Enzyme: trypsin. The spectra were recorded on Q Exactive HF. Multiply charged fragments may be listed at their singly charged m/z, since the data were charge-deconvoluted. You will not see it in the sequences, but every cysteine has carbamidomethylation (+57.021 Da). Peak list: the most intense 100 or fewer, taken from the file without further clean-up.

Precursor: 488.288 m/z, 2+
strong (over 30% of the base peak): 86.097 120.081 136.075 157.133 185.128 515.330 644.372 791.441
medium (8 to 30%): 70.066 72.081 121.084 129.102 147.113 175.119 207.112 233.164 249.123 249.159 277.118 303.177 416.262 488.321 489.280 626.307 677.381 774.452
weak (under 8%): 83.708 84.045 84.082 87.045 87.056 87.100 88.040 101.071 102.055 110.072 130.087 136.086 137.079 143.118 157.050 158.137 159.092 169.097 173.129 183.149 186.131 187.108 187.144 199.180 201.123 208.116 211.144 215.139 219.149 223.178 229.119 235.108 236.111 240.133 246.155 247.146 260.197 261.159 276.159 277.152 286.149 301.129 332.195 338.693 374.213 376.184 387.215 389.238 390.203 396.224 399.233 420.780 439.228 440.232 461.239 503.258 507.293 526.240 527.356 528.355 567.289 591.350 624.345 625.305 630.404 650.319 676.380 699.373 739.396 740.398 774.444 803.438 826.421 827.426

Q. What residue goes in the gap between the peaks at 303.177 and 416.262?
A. Here the gap is 113.085, a match for leucine or isoleucine (L/I) with its residue mass of 113.084.

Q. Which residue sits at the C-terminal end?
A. Residue: arginine (R).

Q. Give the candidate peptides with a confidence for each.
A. ALFEVLQR (prob. 90%)

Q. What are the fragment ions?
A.
86.097 imm(L/I)
120.081 imm(F)
157.133 a(2)
791.441 y(6)
515.330 y(4)
185.128 b(2)
644.372 y(5)
416.262 y(3)
277.118 int. FE
72.081 imm(V)
175.119 y(1)
249.123 int. FE-CO
121.084 imm(F) M+1
233.164 int. LF-CO
303.177 y(2)
396.224 y(6)^2+
201.123 int. EV-CO
87.100 imm(L/I) M+1
332.195 b(3)
261.159 int. LF
376.184 int. FEV
229.119 int. EV
102.055 imm(E)
158.137 a(2) M+1
186.131 b(2) M+1
84.045 imm(E-H2O)
101.071 imm(Q)
286.149 y(2)-NH3
461.239 b(4)
390.203 int. LFE
387.215 y(6)-H2O^2+
399.233 y(3)-NH3

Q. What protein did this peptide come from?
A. AP-2 complex subunit alpha-1 (ALPHA-ADR, Q8LPL6), residues 272 to 279; the same sequence is also encoded elsewhere (other genes: 8).

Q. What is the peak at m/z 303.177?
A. You are looking at y(2) at m/z 303.177, which corresponds to the last 2 residues (QR), charge 1+.

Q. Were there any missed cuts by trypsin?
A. No site was missed.

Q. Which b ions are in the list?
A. b2, b3 and b4.